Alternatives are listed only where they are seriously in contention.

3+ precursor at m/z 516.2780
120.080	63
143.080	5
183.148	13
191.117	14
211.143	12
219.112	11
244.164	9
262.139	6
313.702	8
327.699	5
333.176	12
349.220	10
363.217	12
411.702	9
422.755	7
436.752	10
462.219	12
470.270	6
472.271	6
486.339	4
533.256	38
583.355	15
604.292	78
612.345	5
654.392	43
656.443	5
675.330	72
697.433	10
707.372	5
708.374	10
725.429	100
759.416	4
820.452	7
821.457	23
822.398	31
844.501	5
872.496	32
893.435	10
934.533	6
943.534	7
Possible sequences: {"ARELLAAFAAAEADK": "99%"}
Precursor mass error: -1.9 ppm
Matched intensity: 82%
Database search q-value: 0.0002
Neutral mass: 1545.812 Da
Peak assignments: 725.429: b7 | 604.292: y6 | 675.330: y7 | 120.080: imm(F) | 654.392: b6 | 533.256: y5 | 872.496: b8 | 822.398: y8 | 583.355: b5 | 191.117: internal AF-CO | 363.217: b7++ | 333.176: y3 | 462.219: y4 | 219.112: internal AF | 436.752: b8++ | 893.435: y9 | 697.433: a7 | 411.702: y8++ | 943.534: b9 | 262.139: y2 | 470.270: b4 | 472.271: b9++ | 844.501: a8 | 143.080: internal AA | 327.699: b6++

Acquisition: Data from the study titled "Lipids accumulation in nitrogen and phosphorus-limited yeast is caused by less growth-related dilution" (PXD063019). Organisms in this study: Yarrowia lipolytica and Rhodotorula toruloides. Sample conditions: strain: IFO0880; material: cells; method: label-free data-dependent acquisition, Orbitrap Fusion Lumos. Enzymatic digestion was performed using trypsin. Fragmentation by HCD.